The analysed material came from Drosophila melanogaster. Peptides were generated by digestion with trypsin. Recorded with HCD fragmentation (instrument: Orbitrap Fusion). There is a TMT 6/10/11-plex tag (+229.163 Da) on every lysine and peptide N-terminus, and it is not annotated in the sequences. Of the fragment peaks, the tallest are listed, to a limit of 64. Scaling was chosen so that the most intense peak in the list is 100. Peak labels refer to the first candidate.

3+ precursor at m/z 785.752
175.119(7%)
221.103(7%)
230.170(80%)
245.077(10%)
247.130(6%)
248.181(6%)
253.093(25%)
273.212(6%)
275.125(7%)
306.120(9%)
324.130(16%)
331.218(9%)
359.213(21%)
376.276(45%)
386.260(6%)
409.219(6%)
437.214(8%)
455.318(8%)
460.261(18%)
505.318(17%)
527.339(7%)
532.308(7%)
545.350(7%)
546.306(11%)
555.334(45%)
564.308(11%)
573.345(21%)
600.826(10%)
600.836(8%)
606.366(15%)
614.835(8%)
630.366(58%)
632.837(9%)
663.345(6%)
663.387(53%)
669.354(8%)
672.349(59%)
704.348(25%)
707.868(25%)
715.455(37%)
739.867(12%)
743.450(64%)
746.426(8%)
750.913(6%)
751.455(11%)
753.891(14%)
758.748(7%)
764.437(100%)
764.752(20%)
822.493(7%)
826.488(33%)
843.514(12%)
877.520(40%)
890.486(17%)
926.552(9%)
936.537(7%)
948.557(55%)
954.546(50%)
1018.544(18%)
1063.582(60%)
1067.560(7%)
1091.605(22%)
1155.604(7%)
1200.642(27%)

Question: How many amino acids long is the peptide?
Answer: It contains 17 residues.

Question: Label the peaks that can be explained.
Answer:
y1 +K: 376.276
y2 +E: 505.318
y3 +T: 606.366
y4 +G: 663.387
y5 +T: 764.437
y6 +I: 877.520
y7 +A: 948.557
y8 +D: 1063.582
y9 +H: 1200.642
y9++: 600.826
y10++ +H: 669.354
b1 +E: 359.213
b2 +T: 460.261
b3 +L: 573.345
b4 +G: 630.366
b5 +I: 743.450
b6 +M[+15.9949]: 890.486
b7 +Q: 1018.544
b8 +H: 1155.604
b10++ +HD: 704.348
b11++ +A: 739.867
y5-H2O: 746.426
b3-H2O: 555.334
b6-CH4SO: 826.488
b7-CH4SO: 954.546
b8-CH4SO: 1091.605
a1: 331.218
a3: 545.350
a5: 715.455
internal HH-CO: 247.130
internal HD: 253.093
internal HH: 275.125
internal HDA: 324.130
internal HDAI: 437.214
tag ion: 230.170

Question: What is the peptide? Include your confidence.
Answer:
1) ETLGIM[+15.9949]QHHDAITGTEK - 99%

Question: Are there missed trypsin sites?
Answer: There are none.

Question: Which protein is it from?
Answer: Alpha-mannosidase (LManII, Q8IPB7), residues 418 to 434.

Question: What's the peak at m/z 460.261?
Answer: m/z 460.261: b2, the first 2 residues (ET), charge 1+.